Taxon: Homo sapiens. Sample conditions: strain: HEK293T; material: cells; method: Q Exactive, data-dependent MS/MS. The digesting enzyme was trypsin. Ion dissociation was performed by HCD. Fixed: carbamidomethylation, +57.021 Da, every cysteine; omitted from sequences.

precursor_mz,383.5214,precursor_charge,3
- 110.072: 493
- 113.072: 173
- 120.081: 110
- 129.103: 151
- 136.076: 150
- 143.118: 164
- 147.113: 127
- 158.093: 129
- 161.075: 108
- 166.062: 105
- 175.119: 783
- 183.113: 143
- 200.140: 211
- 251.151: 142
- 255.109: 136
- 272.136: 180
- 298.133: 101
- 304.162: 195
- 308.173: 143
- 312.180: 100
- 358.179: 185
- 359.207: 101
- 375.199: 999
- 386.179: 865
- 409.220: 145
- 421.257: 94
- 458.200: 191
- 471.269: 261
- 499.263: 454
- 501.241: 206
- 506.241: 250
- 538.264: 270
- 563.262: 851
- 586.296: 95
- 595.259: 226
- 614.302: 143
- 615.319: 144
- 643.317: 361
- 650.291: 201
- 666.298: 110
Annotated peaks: y1-NH3 (158.093), y1 (175.119), b2-NH3 (255.109), b2 (272.136), y2 (304.162), y3 (375.199), b3 (386.179), a4 (471.269), b4 (499.263), y4 (506.241), y5 (563.262), b5 (586.296), a6 (615.319), b6 (643.317), y6 (650.291)
Proposed peptide: DRNLSGMAER
Reliability: firm
Close rivals: nothing close
Modifications: none; Calculated monoisotopic mass: 1147.5404 Da; Precursor error: +1.7 ppm; Matched intensity: 59%; From protein: E3 ubiquitin-protein ligase makorin-2 (MKRN2, Q9H000); Position in protein: 111-120; Taxon: Homo sapiens; Order not fixed by the main ion series: D1-R2